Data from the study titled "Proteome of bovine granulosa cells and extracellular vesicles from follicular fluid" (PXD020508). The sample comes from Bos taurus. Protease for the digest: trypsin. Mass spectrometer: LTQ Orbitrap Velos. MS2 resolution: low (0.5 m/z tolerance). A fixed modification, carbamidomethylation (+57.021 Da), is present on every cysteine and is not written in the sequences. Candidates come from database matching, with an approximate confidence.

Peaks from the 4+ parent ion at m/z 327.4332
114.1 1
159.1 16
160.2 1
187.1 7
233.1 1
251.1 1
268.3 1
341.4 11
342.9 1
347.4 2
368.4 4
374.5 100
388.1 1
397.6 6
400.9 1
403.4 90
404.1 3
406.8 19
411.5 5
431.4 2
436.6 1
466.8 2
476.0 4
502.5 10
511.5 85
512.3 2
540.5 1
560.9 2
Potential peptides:
#1 VSVAEHSLHLSK | 99%
Theoretical neutral mass: 1305.7041 Da
Mass error: -0.3 ppm
Intensity explained: 87%
Cleavages seen: 4 of 11
Neutral mass: 1305.704 Da
Residues whose order the peaks leave open: V1-S2, H6-K12
Assigned peaks: y10(3+) 374.5; y11(3+) or b8-18(2+) 403.4; y9(2+) 511.5; a2 159.1; y9(3+) 341.4; y9-18(2+) 502.5; b2 187.1; y7(2+) 411.5; y8(2+) 476.0; y8-18(2+) 466.8; y10(2+) 560.9